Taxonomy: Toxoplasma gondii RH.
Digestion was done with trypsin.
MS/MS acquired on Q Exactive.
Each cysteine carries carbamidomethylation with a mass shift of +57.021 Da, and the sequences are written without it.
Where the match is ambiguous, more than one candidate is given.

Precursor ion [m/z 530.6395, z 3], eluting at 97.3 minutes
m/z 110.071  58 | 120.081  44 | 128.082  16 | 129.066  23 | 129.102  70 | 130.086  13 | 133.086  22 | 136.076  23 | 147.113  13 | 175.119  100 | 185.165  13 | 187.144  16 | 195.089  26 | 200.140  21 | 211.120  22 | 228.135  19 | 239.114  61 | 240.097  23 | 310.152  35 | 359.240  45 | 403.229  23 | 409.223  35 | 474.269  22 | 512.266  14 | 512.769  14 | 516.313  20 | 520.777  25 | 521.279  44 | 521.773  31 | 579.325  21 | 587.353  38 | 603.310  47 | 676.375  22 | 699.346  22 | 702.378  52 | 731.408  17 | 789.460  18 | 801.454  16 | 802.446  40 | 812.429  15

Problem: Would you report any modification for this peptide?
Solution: None to report.

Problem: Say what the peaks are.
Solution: y1 (175.119), y3 (403.229), y4 (516.313), y5 (587.353), y6 (702.378), y7 (801.454), b3 (310.152), b4 (409.223), b7 (676.375), b8 (789.460), imm. H (110.071)

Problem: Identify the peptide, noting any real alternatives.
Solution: ATHVPVALVDALLDR (confident)